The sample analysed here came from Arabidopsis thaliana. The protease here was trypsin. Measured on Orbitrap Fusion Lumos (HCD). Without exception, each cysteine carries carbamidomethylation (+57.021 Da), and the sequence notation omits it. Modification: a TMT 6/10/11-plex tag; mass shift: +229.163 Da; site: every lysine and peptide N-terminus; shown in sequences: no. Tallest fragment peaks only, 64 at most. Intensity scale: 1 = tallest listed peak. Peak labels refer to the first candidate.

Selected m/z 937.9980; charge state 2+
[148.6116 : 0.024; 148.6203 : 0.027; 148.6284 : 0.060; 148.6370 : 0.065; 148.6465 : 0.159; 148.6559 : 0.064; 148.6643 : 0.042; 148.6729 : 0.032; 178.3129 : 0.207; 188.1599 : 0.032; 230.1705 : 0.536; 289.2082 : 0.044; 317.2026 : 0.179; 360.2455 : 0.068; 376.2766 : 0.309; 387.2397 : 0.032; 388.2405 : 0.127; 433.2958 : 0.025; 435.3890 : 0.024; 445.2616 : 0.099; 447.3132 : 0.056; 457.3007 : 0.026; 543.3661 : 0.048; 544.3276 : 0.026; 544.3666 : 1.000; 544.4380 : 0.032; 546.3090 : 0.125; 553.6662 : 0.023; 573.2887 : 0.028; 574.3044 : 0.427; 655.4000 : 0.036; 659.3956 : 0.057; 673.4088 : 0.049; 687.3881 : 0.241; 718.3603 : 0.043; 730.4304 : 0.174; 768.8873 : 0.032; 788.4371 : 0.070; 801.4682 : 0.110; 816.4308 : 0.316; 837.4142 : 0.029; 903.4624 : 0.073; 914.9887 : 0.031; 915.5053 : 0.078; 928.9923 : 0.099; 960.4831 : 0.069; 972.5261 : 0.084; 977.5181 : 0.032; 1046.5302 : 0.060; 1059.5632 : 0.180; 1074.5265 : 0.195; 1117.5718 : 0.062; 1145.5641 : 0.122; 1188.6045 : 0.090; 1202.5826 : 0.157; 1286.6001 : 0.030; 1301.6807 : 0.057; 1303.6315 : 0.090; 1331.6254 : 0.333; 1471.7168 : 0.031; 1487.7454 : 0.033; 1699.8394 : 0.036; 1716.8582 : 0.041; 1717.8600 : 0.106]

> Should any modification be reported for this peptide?
No, nothing to report.

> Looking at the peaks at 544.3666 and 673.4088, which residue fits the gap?
Gap: 129.0422 | Match: glutamate (E) | Residue mass: 129.0426

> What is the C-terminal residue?
Lysine, written K.

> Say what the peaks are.
544.3666 y3; 230.1705 intact tag; 574.3044 b4; 1331.6254 b12; 816.4308 b6; 376.2766 y1; 687.3881 b5; 1074.5265 b9; 1059.5632 y9; 317.2026 b1; 730.4304 y5; 1202.5826 b11; 388.2405 b2; 546.3090 a4; 1145.5641 b10; 801.4682 y6; 928.9923 parent-H2O 2+; 445.2616 b3; 1303.6315 a12; 1188.6045 y10; 972.5261 y8; 915.5053 y7; 903.4624 b7; 788.4371 a6; 960.4831 b8; 360.2455 a2; 1117.5718 a10; 1046.5302 a9; 659.3956 a5; 1301.6807 y11; 447.3132 y2; 673.4088 y4; 289.2082 a1; 655.4000 y4-H2O; 1487.7454 y13

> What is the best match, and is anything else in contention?
SAGELESGNAGEPAK, near certain

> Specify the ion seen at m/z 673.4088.
That's y4 at m/z 673.4088, in other words the last 4 residues (EPAK), charge 1+.

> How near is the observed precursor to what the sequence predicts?
With a calculated m/z of 937.9966, the error comes to +1.5 ppm.